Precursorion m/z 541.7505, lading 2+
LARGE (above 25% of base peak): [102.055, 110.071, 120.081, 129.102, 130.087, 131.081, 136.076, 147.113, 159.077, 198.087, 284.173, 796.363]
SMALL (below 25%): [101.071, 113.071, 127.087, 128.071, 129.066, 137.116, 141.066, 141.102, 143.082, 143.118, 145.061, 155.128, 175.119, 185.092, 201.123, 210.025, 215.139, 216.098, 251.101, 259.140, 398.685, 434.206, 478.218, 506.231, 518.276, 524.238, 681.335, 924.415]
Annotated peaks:
101.071: GA-CO internal
110.071: imm H
120.081: imm F
129.066: GA internal
129.102: y1-H2O
130.087: y1-NH3
131.081: a2
136.076: imm Y
141.066: b2-H2O
145.061: SG internal
147.113: y1
159.077: b2
198.087: b3-H2O
216.098: b3
251.101: YS internal
284.173: y2
398.685: y6^2+
434.206: y7^2+
506.231: y9^2+
518.276: y4
681.335: y5
796.363: y6
924.415: y8
Possible peptides:
#1 ASGAN(deam)YSFHK (99%)
Elemental formula: C48H67N13O16
Monoisotopic mass: 1081.4829 Da
Mass error: +3.3 ppm
Explained intensity: 77%
Cleavages seen: 8 of 9
Species: Homo sapiens
Neutral mass: 1081.486 Da
Order taken from the database: S7-F8

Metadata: The origin of the sample is Homo sapiens. Sample details: material: formalin-fixed paraffin-embedded tumor tissue; clinical group: diffuse large B-cell lymphoma; mixed: patient tumor and super-SILAC cell line standard; extract: tryptic peptides, strong anion exchange fractionation. The proteins underwent trypsin digestion. Fragmentation: HCD.